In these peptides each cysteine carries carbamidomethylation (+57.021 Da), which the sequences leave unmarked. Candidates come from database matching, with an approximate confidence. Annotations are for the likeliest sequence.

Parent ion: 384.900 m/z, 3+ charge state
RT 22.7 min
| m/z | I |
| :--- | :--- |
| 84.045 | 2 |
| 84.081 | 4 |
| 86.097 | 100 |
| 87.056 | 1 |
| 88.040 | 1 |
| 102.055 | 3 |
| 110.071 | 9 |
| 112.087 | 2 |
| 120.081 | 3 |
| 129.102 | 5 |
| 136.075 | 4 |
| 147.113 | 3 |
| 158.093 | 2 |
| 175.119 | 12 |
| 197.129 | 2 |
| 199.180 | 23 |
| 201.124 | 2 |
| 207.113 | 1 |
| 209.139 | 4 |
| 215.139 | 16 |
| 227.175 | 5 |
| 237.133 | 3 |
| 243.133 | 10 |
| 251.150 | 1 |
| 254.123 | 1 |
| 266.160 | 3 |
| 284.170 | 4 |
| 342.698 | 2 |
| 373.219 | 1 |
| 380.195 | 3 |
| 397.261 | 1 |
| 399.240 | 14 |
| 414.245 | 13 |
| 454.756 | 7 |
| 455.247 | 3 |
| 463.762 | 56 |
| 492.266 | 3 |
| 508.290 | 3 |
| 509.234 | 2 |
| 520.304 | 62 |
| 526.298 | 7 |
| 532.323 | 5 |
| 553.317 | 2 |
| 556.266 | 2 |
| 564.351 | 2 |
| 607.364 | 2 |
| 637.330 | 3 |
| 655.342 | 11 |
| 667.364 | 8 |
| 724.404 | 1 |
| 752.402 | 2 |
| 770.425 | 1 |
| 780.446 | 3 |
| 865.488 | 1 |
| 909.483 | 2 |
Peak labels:
y1+: 175.119
y4+: 414.245
y6++: 342.698
y7++: 399.240
y8++: 463.762
y9++: 520.304
b2+: 227.175
y1-NH3+: 158.093
y5-NH3+: 553.317
y6-NH3+: 667.364
y7-NH3+: 780.446
y8-NH3+: 909.483
y8-H2O++: 454.756
y8-NH3++: 455.247
a2+: 199.180
internal-LE-CO: 215.139
internal-LE: 243.133
immonium E-H2O: 84.045
immonium L/I: 86.097
immonium N: 87.056
immonium E: 102.055
immonium R-NH3: 112.087
Interpretation: ILELNRPAAR [0.99]
Modifications: none | Formula: C50H89N17O14 | Intensity explained: 77% | Bond coverage: 6 of 9 | Source protein: Uncharacterized protein (SMACR_05937, A0A8S8ZE80) | Position in protein: 51-60 | Organism: Sordaria macrospora | Measured neutral mass: 1151.678 Da

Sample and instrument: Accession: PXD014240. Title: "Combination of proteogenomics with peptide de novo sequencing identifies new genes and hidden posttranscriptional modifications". The sample material stems from Sordaria macrospora. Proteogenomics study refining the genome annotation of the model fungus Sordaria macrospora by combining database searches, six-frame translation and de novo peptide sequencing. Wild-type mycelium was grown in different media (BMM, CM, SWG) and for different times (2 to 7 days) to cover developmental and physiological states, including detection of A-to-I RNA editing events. The sample: strain: R19027 (wild type); genotype: wild type; genome: PRJNA391581; material: mycelium; time: 7 days; medium: BMM liquid medium; method: trypsin digestion, pH 8. Protease used: trypsin.